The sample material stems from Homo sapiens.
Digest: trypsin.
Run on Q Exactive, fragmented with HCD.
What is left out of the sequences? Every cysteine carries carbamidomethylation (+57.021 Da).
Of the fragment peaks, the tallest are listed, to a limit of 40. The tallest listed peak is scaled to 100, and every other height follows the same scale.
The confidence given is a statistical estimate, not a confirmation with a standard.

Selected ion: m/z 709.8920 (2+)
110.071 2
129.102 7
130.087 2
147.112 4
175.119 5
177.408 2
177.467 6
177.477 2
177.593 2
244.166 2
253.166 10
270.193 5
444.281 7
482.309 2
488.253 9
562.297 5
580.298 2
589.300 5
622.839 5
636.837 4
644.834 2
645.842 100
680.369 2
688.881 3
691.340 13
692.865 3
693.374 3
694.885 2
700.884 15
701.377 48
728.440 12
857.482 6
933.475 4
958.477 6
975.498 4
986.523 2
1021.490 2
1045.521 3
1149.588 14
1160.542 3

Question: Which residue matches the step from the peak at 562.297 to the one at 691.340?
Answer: Subtraction gives 129.043, which matches the residue mass of glutamate (E) (129.043).

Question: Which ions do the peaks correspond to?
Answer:
147.112,y1
444.281,y4
728.440,y6
857.482,y7
986.523,y8
1149.588,y9
270.193,b2
562.297,b4
691.340,b5
975.498,b7
488.253,b7(2+)
580.298,b9(2+)
636.837,b10(2+)
129.102,y1-18
130.087,y1-17
644.834,y10-17(2+)
253.166,b2-17
958.477,b7-17
700.884,parent-18(2+)
701.377,parent-17(2+)

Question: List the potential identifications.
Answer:
1. IRYEEQRPSLK, probability 0.99

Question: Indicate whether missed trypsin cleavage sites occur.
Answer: It contains 1, located after R2.